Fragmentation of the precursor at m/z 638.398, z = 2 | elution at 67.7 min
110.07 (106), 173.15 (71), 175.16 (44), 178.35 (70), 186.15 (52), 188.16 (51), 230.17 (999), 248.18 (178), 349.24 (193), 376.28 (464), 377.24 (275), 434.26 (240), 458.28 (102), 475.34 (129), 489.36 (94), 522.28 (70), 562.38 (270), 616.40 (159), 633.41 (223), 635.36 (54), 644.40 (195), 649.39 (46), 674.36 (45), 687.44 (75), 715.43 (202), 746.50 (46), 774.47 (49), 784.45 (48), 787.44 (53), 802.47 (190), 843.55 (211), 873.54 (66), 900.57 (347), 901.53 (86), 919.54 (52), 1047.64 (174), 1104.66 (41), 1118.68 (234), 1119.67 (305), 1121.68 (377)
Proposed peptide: (tmt)-EVESILK(tmt), 25% or (tmt)-VESELLK(tmt), 20% or (tmt)-LDISEIK(tmt), 5% or (tmt)-DLTDILK(tmt), 5%
Explained peaks, taking the likeliest candidate:
* 230.17 = intact tag
* 376.28 = y1
* 458.28 = b2
* 489.36 = y2
* 674.36 = b4
* 787.44 = b5

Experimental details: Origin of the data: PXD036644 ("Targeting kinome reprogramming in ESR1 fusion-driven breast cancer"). The study's record names Homo sapiens and Mus musculus. Cryo-pulverized tumors lysed in 8M urea, LysC/trypsin digested, TMT11 labelled, high-pH RP fractionated (96 to 25 fractions); Fe-NTA phosphopeptide enrichment; Easy-nLC 1200 with Orbitrap Fusion Lumos, HCD. The sample: material: patient-derived xenograft tumor; clinical group: ER-positive breast cancer; fraction: 05. Protein cleavage by trypsin. Fragmented by HCD.